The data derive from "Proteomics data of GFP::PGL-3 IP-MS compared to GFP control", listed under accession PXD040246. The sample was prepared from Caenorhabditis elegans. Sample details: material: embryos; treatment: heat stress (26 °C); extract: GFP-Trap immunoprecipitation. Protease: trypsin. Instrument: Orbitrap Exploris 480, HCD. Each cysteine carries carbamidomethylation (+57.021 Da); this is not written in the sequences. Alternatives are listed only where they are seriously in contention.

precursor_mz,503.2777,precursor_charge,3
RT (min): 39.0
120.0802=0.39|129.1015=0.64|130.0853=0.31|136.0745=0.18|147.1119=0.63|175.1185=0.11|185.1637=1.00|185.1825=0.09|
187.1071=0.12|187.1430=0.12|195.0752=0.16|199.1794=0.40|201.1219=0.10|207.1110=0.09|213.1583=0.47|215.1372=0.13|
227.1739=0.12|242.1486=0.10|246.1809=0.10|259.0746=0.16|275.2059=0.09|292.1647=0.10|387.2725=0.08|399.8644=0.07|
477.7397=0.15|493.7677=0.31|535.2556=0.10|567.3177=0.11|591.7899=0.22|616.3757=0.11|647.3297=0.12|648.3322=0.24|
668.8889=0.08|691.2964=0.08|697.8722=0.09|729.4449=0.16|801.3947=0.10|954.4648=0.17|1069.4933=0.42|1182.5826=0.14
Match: IVLLDCNLEYKK
Estimated probability: 99%
Explained intensity: 67%
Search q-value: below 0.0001
Order taken from the database: C6-L8, E9-Y10
Peak identities: y1-18 (129.10), y1-17 (130.09), Imm-Y (136.07), y1 (147.11), a2 (185.16), internal-LL-28 (199.18), b2 (213.16), internal-LL (227.17), y2 (275.21), internal-YK (292.16), y7(2+) (477.74), y8(2+) (535.26), y4 (567.32), y9(2+) (591.79), y10(2+) (648.33), y11(2+) (697.87), y7 (954.46), y8 (1069.49), y9 (1182.58)